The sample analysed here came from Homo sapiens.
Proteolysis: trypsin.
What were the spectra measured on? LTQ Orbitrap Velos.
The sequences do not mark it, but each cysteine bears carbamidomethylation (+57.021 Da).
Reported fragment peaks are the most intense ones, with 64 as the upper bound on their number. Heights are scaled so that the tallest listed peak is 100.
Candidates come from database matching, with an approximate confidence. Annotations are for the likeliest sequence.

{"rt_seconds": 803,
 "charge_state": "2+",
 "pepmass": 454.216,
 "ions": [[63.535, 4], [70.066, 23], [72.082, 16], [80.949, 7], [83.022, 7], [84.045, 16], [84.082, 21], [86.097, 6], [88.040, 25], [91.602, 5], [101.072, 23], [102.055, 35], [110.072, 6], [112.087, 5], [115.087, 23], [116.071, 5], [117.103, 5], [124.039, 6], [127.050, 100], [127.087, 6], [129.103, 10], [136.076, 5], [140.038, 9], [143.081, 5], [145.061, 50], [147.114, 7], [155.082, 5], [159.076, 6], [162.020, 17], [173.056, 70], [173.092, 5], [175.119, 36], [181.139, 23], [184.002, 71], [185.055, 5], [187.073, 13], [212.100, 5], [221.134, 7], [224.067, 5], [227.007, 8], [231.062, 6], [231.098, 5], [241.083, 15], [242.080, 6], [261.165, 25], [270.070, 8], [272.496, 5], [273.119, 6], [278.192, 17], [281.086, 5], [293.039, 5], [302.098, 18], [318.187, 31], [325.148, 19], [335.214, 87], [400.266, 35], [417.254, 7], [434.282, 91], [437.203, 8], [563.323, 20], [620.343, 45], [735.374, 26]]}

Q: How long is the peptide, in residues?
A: The peptide is 9 residues long.

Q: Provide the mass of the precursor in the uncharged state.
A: Neutral mass = 2 × (m/z − 1.00728) = 906.417 Da.

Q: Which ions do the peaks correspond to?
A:
- 434.28: y4
- 335.21: y3
- 173.06: b2
- 145.06: a2
- 620.34: y6
- 102.06: imm. E
- 318.19: y3-NH3
- 735.37: y7
- 261.17: y2-NH3
- 88.04: imm. D
- 70.07: imm. P
- 181.14: y1
- 563.32: y5
- 302.10: internal DGE
- 278.19: y2
- 84.05: imm. E-H2O
- 72.08: imm. V
- 187.07: internal GE
- 270.07: b3-H2O
- 417.25: y4-NH3
- 159.08: internal GE-CO
- 127.09: internal GP-CO
- 231.06: internal DD
- 155.08: internal GP

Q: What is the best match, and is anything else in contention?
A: GDDGEVGPR(+6) 99%

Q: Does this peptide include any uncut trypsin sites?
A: Missed cleavages: none.